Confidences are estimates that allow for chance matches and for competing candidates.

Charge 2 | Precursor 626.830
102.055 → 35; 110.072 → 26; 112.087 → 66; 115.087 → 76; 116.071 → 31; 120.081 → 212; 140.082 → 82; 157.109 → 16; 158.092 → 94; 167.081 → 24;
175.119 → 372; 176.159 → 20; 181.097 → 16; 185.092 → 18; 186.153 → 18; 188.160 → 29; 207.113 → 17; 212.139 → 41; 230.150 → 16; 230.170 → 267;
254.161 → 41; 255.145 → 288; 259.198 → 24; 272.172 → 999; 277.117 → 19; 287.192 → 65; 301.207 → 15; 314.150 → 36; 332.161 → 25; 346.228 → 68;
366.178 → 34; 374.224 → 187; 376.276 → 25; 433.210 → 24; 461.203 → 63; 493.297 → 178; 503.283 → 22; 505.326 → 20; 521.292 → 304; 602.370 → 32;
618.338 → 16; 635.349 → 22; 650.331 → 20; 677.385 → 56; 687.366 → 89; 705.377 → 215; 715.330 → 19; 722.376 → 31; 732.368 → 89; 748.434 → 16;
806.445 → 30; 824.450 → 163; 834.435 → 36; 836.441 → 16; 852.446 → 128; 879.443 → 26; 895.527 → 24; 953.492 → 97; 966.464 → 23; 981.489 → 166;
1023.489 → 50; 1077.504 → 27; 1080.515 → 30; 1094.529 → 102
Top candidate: (tmt)-GSFPSFEPR (confident)
Mods: a TMT 6/10/11-plex tag on the N-terminus
Elemental formula: C55[13C]4H86N13[15N]O16
Backbone bonds with an ion: 7 of 8
From protein: Membrane-associated tyrosine- and threonine-specific cdc2-inhibitory kinase (PKMYT1, Q99640)
Residues: 478-486
Protein's organism: Homo sapiens
Observed mass: 1251.645 Da
Residues whose order the peaks leave open: P4-S5
Assigned peaks: {"175.119": "y1", "272.172": "y2", "732.368": "y6", "879.443": "y7", "966.464": "y8", "287.192": "b1", "374.224": "b2", "521.292": "b3", "705.377": "b5", "852.446": "b6", "981.489": "b7", "157.109": "y1-18", "158.092": "y1-17", "254.161": "y2-18", "255.145": "y2-17", "503.283": "b3-18", "687.366": "b5-18", "834.435": "b6-18", "259.198": "a1", "346.228": "a2", "493.297": "a3", "677.385": "a5", "824.450": "a6", "953.492": "a7", "167.081": "int(PS-18)", "185.092": "int(PS)", "277.117": "int(FE)", "314.150": "int(SFP-18)", "332.161": "int(SFP)", "461.203": "int(PSFE)", "102.055": "immonium E", "112.087": "immonium R-17", "120.081": "immonium F", "230.170": "whole tag"}

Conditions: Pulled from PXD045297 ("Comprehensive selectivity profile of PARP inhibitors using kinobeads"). The sample was prepared from Homo sapiens. Sample details: material: lysate mix of HEK293, K-562, HepG2 cells and placenta; method: kinobeads pull-down, TMT labelled. Digestion was done with trypsin.